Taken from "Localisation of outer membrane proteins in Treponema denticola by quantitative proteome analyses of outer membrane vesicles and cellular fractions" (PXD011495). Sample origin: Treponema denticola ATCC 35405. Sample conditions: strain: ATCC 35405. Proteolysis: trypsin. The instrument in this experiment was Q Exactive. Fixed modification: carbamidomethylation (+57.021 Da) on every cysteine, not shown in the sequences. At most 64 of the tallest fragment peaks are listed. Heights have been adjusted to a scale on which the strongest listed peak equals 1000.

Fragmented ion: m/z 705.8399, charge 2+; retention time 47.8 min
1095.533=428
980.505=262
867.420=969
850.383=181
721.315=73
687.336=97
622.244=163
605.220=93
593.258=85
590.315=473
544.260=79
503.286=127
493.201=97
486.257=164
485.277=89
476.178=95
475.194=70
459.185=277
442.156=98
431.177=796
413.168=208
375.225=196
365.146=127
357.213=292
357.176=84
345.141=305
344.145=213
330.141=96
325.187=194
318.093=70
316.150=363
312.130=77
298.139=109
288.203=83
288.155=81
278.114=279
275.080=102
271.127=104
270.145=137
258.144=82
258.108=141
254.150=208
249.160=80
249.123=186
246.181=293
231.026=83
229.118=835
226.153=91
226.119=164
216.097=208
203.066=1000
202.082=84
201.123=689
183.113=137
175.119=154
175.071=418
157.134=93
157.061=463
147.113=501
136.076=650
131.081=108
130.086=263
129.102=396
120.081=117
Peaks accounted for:
147.113  y1+ +K
246.181  y2+ +V
375.225  y3+ +E
503.286  y4+ +Q
590.315  y5+ +S
867.420  y7+ +YN
980.505  y8+ +I
1095.533  y9+ +D
203.066  b2+ +SD
316.150  b3+ +I
431.177  b4+ +D
544.260  b5+ +I
129.102  y1-H2O+
130.086  y1-NH3+
357.213  y3-H2O+
485.277  y4-H2O+
486.257  y4-NH3+
687.336  y6-NH3+
298.139  b3-H2O+
413.168  b4-H2O+
175.071  a2+
288.155  a3+
201.123  internal DI-CO
202.082  internal NS
216.097  internal SQ
229.118  internal DI
258.108  internal QE
278.114  internal YN
312.130  internal NSQ-H2O
330.141  internal NSQ
344.145  internal DID
345.141  internal SQE
357.176  internal QEV
365.146  internal YNS
459.185  internal NSQE
493.201  internal YNSQ
136.076  Y immonium
Peptide: SDIDIYNSQEVK (near certain, 99%)
Modifications: none | Mass error: -1.6 ppm | Matched intensity: 77% | Backbone bonds with an ion: 9 of 11 | Protein: Uncharacterized protein (TDE_2244, Q73KH4) | Location: 187-198 | Measured neutral mass: 1409.665 Da